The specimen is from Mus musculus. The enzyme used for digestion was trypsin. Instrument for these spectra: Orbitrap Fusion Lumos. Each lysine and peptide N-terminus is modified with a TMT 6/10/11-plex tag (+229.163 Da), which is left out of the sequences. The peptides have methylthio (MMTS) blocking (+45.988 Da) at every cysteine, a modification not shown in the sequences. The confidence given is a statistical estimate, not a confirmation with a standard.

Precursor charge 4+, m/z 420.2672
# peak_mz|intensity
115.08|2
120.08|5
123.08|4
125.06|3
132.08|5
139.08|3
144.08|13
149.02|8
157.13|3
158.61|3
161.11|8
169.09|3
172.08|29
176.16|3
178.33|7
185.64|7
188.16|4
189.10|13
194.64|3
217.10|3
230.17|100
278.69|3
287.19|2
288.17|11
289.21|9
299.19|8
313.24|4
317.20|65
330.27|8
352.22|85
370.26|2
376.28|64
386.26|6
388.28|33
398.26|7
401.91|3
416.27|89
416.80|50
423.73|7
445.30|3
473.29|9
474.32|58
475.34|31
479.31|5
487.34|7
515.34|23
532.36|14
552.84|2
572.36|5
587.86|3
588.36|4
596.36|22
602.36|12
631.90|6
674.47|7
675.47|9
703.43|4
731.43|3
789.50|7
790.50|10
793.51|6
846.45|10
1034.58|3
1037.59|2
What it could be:
1. SVVS[Dehydrated]FDKVK | 0.90
Calculated mass: 1677.0434 Da
Error: -2.2 ppm
Intensity explained: 64%
Backbone bonds with an ion: 7 of 8
Protein's organism: Mus musculus
Precursor neutral mass: 1677.040 Da
Stretches of unproven order: S4-F5
Identified fragments: 120.08 is imm(F), 189.10 is S[Dehydrated]F-CO internal, 217.10 is S[Dehydrated]F internal, 230.17 is tag ion, 289.21 is a1, 317.20 is b1, 376.28 is y1, 388.28 is a2, 398.26 is b2-H2O, 416.27 is b2, 416.80 is y3^2+, 445.30 is DK-CO internal, 473.29 is DK internal, 474.32 is y4^2+, 475.34 is y2, 487.34 is a3, 515.34 is b3, 572.36 is DKV internal, 602.36 is b7^2+, 631.90 is y7^2+, 703.43 is a5, 731.43 is b5, 846.45 is b6